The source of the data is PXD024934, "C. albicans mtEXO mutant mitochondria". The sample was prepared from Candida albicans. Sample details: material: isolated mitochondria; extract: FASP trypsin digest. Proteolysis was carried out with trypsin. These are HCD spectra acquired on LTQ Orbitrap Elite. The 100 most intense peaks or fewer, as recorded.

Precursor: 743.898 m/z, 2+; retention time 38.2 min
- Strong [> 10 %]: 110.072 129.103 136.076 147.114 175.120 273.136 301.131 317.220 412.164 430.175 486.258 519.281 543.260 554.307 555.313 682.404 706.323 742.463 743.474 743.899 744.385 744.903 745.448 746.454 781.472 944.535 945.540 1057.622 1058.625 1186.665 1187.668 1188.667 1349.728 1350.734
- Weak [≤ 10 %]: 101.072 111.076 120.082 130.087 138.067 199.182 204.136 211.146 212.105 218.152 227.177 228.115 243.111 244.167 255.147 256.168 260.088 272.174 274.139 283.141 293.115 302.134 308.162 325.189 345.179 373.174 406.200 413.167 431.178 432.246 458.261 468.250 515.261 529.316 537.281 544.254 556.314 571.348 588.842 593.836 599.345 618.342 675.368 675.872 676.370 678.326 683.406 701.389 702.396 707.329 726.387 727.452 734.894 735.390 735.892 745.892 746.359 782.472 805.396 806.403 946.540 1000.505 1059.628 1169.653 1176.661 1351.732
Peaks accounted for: imm Q (101.072), imm H (110.072), imm H+i (111.076), imm Y (136.076), y1 (175.120), y2-NH3 (255.147), y2 (272.174), a2 (273.136), a2+i (274.139), internal-PGQ (283.141), internal-YE (293.115), b2 (301.131), b2+i (302.134), internal-YEI (406.200), b3-H2O (412.164), b3-H2O+i (413.167), b3 (430.175), b3+i (431.178), a4 (515.261), y9^2 (529.316), y5-NH3 (537.281), b4 (543.260), y5 (554.307), y5+i (555.313), y5+2i (556.314), y10^2 (593.836), y11^2 (675.368), y11^2+i (675.872), y11^2+2i (676.370), a5 (678.326), y6 (682.404), y6+i (683.406), b5 (706.323), b5+i (707.329), parent-H2O^2 (734.894), parent-NH3^2 (735.390), parent-NH3^2+i (735.892), parent^2 (743.899), y7 (781.472), y7+i (782.472), b6 (805.396), b6+i (806.403), y8 (944.535), y8+i (945.540), y8+2i (946.540), y9 (1057.622), y9+i (1058.625), y9+2i (1059.628), y10 (1186.665), y10+i (1187.668), y10+2i (1188.667), y11 (1349.728), y11+i (1350.734), y11+2i (1351.732)
Likeliest peptide: HYEIYVKPGQPR
Probability correct: 0.99
Elemental formula: C69H103N19O18; Theoretical neutral mass: 1485.7728 Da; Intensity explained: 57%; Bonds covered: 9 of 11; From protein: DnaJ-related protein SCJ1 (CAALFM_C601460CA, A0A1D8PPM1); Protein's organism: Candida albicans